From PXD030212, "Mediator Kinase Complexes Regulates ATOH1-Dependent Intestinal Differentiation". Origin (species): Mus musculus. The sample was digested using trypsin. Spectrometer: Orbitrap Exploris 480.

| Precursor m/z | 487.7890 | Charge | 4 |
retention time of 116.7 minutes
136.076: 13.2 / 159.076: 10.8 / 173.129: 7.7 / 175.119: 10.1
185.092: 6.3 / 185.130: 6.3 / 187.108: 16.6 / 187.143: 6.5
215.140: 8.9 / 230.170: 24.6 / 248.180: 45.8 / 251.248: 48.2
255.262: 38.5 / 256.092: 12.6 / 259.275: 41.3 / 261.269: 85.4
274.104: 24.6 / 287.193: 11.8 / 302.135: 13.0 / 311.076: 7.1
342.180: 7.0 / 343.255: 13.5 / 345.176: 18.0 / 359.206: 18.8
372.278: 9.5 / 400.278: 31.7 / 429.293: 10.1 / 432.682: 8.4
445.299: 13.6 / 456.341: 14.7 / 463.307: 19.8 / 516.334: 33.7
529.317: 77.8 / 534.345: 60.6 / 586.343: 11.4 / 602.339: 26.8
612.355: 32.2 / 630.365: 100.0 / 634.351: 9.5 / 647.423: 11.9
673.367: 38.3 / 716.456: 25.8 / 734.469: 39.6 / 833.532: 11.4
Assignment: [+229.1629]-GLETIASDVVSLASK[+229.1629]
How sure: 0.99
Mods: a TMT 6/10/11-plex tag on the N-terminus and a TMT 6/10/11-plex tag on K15
Chemical formula: C80[13C]8H152N18[15N]2O28
Calculated monoisotopic mass: 1947.1294 Da
Matched intensity: 56%
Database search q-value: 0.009
Protein match: Dihydrolipoyllysine-residue acetyltransferase component of pyruvate dehydrogenase complex, mitochondrial (Dlat, Q8BMF4)
Organism: Mus musculus
Measured neutral mass: 1947.127 Da
Order not shown by the fragments: I5-V9, S14-K15
Peaks accounted for:
| m/z | ion |
|---|---|
| 463.307 | y2 |
| 534.345 | y3 |
| 647.423 | y4 |
| 734.469 | y5 |
| 833.532 | y6 |
| 287.193 | b1 |
| 400.278 | b2 |
| 529.317 | b3 |
| 630.365 | b4 |
| 445.299 | y2-H2O |
| 516.334 | y3-H2O |
| 716.456 | y5-H2O |
| 612.355 | b4-H2O |
| 372.278 | a2 |
| 159.076 | int AS |
| 185.130 | int IA |
| 187.108 | int VS |
| 187.143 | int TI-CO |
| 215.140 | int TI |
| 256.092 | int ASD-H2O |
| 274.104 | int ASD |
| 302.135 | int SDV |
| 230.170 | cleaved tag |